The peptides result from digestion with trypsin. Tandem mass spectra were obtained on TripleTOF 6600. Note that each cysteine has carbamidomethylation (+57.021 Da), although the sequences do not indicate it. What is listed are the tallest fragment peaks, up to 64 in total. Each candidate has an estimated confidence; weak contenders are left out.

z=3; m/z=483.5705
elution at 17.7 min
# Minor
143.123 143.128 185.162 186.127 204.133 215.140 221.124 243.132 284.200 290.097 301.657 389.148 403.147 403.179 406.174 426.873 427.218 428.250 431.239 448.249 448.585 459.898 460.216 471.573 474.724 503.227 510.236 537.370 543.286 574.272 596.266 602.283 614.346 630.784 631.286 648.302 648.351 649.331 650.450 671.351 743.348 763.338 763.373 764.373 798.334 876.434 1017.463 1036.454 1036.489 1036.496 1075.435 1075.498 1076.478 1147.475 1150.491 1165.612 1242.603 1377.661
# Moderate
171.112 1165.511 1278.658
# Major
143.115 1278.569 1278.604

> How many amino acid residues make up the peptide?
Its length is 13 residues.

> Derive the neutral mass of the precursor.
Neutral mass = 3 × (m/z − 1.00728) = 1447.690 Da.

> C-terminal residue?
Lysine, i.e. K.

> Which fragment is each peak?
[(1278.60, "y11"), (143.12, "a2"), (1165.51, "y10"), (171.11, "b2"), (243.13, "internal-LE"), (1036.49, "y9"), (1377.66, "y12"), (204.13, "y2"), (215.14, "internal-LE-CO"), (876.43, "y8"), (543.29, "y5-H2O"), (631.29, "y11-NH3^2"), (389.15, "internal-CLD"), (510.24, "y9-NH3^2"), (284.20, "b3"), (763.37, "y7")]

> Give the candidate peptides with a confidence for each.
AVLECLDSNKDGK
Confidence in the match: 0.95

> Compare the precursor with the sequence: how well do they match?
The m/z calculates to 483.5732, so the error is -5.5 ppm.

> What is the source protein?
EF hand (X801_06202, A0A1S8WU52), residues 78 to 90; it is shared, with other genes numbering 1.